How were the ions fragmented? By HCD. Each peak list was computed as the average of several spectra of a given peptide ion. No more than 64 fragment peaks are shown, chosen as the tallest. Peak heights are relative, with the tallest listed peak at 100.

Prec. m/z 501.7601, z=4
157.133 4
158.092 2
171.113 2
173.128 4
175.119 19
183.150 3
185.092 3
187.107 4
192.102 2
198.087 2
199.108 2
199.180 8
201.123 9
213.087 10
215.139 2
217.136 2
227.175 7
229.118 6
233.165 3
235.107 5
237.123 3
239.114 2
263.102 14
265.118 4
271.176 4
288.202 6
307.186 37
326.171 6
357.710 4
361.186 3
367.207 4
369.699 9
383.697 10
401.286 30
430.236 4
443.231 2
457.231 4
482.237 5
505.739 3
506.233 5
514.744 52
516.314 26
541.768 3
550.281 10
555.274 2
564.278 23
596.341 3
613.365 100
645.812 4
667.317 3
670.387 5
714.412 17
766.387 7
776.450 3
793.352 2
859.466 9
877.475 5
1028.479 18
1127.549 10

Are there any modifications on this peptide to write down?
Yes (deamidation on N4).

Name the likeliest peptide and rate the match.
KTHN(+0.98)QGVFDVYTPDILR (firm)

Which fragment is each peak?
y_1 175.12, y_2 288.20, y_3 401.29, y_4 516.31, y_5 613.37, y_5^2+ 307.19, y_6 714.41, y_6^2+ 357.71, y_7 877.48, b_3 367.21, b_4 482.24, b_6 667.32, b_7 766.39, b_7^2+ 383.70, b_8^2+ 457.23, b_9 1028.48, b_9^2+ 514.74, b_10 1127.55, b_10^2+ 564.28, b_11^2+ 645.81, y_1-NH3 158.09, y_2-NH3 271.18, y_5-NH3 596.34, y_7-H2O 859.47, y_7-H2O^2+ 430.24, b_9-H2O^2+ 505.74, b_9-NH3^2+ 506.23, b_10-H2O^2+ 555.27, internal TP-CO 171.11, internal PD-CO 185.09, internal TP 199.11, internal IL-CO 199.18, internal DI-CO 201.12, internal PD 213.09, internal IL 227.18, internal DI 229.12, internal FD-CO 235.11, internal YT-CO 237.12, internal TH 239.11, internal FD 263.10, internal YT 265.12, internal PDI 326.17